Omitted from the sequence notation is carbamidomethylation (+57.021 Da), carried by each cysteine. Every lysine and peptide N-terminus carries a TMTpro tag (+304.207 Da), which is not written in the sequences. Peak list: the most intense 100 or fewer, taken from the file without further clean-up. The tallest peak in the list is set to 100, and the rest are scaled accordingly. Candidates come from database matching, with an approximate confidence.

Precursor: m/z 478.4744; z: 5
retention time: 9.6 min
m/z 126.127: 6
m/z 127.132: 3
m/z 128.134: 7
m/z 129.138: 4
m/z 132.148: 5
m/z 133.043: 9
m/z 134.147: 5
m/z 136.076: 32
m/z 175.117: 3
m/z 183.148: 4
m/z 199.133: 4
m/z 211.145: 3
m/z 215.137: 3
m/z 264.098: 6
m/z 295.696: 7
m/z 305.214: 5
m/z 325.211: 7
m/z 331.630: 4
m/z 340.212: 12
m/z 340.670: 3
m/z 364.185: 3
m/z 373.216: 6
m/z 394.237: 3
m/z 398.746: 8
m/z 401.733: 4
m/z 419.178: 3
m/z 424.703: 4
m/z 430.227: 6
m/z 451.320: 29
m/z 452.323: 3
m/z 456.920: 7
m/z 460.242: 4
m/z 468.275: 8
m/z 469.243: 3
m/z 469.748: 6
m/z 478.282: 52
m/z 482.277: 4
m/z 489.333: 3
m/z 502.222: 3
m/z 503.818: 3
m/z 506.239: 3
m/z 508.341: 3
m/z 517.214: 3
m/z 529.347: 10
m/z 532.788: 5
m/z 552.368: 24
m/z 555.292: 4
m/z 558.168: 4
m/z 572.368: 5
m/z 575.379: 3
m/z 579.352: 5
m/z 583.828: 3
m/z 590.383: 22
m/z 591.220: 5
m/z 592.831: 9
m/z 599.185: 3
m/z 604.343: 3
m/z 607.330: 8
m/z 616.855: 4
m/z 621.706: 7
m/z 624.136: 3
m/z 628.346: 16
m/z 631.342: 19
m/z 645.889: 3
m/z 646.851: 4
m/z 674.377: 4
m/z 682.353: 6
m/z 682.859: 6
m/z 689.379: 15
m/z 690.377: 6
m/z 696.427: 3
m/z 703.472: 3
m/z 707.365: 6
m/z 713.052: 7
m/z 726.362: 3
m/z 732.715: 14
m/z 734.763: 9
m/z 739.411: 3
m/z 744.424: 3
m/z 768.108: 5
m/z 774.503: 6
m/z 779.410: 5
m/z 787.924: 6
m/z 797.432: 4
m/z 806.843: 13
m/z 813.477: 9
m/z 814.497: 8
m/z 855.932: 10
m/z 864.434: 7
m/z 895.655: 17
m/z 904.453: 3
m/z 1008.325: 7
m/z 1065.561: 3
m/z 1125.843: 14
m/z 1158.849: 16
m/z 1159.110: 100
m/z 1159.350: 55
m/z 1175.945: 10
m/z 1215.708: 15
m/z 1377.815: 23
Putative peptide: AITIASQTNCPLYVTK
Confidence in the match: 0.99
PTMs: only the fixed ones
Molecular formula: C94[13C]14H180N22[15N]4O31S
Monoisotopic mass: 2387.3380 Da
Mass error: -1.0 ppm
Matched intensity: 23%
Cleavages seen: 8 of 15
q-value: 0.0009
Organism: Homo sapiens
Order not fixed by the main ion series: A1-I2, S6-N9, C10-L12, Y13-V14
Explained peaks: reporter = 126.127 | reporter = 127.132 | reporter = 128.134 | reporter = 129.138 | reporter = 132.148 | C(cam) immonium = 133.043 | reporter = 134.147 | Y immonium = 136.076 | cleaved tag = 305.214 | y4-H2O²⁺ = 398.746 | y1 = 451.320 | y1 M+1 = 452.323 | b2 = 489.333 | y6-H2O²⁺ = 503.818 | y2 = 552.368 | b3-H2O = 572.368 | y7-H2O²⁺ = 583.828 | b3 = 590.383 | y7²⁺ = 592.831 | b4 = 703.472 | b5 = 774.503 | y4 = 814.497

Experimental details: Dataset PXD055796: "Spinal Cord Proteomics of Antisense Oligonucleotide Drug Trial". The sample derives from Homo sapiens. Conditions of this sample: run type: fraction series; material: spinal cord tissue; extract: high-pH reversed-phase peptide fraction; fraction: 25. Enzyme used for proteolysis: trypsin. Fragmentation by HCD; spectra measured on Orbitrap Astral.